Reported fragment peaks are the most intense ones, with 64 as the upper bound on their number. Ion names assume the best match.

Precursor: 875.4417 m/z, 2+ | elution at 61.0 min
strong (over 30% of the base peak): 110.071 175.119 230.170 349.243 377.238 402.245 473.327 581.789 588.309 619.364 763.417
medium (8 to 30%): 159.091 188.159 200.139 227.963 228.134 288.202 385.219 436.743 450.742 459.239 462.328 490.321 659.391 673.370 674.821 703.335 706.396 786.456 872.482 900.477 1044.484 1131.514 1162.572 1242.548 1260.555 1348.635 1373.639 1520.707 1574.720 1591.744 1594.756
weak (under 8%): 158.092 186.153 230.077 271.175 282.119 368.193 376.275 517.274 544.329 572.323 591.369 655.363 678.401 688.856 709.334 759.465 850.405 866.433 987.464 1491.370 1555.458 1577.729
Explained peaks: 175.119 y1 | 288.202 y2 | 402.245 y3 | 517.274 y4 | 588.309 y5 | 703.335 y6 | 850.405 y7 | 987.464 y8 | 1044.484 y9 | 1131.514 y10 | 1260.555 y11 | 1373.639 y12 | 377.238 b1 | 490.321 b2 | 619.364 b3 | 706.396 b4 | 763.417 b5 | 900.477 b6 | 450.742 b6++ | 1162.572 b8 | 581.789 b8++ | 1348.635 b10 | 674.821 b10++ | 158.092 y1-NH3 | 271.175 y2-NH3 | 385.219 y3-NH3 | 1242.548 y11-H2O | 349.243 a1 | 462.328 a2 | 591.369 a3 | 678.401 a4 | 872.482 a6 | 866.433 parent-H2O++ | 200.139 internal-NI-CO | 228.134 internal-NI | 230.077 internal-DN | 282.119 internal-SGH | 110.071 imm. H | 230.170 tag ion
Possible sequences:
* [TMT6plex]-FIESGHFDADNIR (confidence 0.99)
Modifications: a TMT 6/10/11-plex tag on the N-terminus
Chemical formula: C75[13C]4H117N20[15N]O24
Monoisotopic mass: 1748.8685 Da
Share of listed intensity explained: 76%
Cleavages seen: 12 of 12
Protein match: Spectrin alpha chain (alpha-Spec, P13395)
Location: 747-759
Organism: Drosophila melanogaster
Observed mass: 1748.869 Da
Residues whose order the peaks leave open: none

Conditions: Biological source: Drosophila melanogaster. The sample: material: embryos; time: 18-24 h after egg laying; extract: anti-HA immunoprecipitation; mixed conditions: BRWD3-HA IP and Oregon-R control IP, 3 replicates each. The digestion used trypsin. These are HCD spectra acquired on Orbitrap Fusion.